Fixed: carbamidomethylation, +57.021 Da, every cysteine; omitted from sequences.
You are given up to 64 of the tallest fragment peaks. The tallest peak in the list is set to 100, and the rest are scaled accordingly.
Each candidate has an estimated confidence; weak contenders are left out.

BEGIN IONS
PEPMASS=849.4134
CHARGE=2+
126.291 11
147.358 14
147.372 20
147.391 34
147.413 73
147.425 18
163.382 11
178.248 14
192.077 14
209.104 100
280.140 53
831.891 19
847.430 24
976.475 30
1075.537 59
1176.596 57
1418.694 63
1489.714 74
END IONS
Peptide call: AHANQTVEASGESLQR [0.90]
PTMs: none
Mass error: -0.4 ppm
Matched intensity: 67%
Bonds covered: 6 of 15
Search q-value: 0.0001
Protein: Translation initiation factor eIF2B subunit beta (LOC113492244, A0A7E5VAX0)
Precursor neutral mass: 1696.812 Da
Residues whose order the peaks leave open: A1-H2, N4-Q5, A9-R16
Peak annotations:
| m/z | ion |
|---|---|
| 847.430 | y8 |
| 976.475 | y9 |
| 1075.537 | y10 |
| 1176.596 | y11 |
| 1418.694 | y13 |
| 1489.714 | y14 |
| 209.104 | b2 |
| 280.140 | b3 |

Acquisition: The study's record names Spodoptera frugiperda and Trichoplusia ni. Sample details: strain: High Five; material: cells; extract: tryptic peptides, high pH reversed-phase prefractionated; method: MaxQuant Andromeda peak list, HCD FTMS. Proteins were digested with trypsin. Note that fragments of known charge are reported as if singly charged.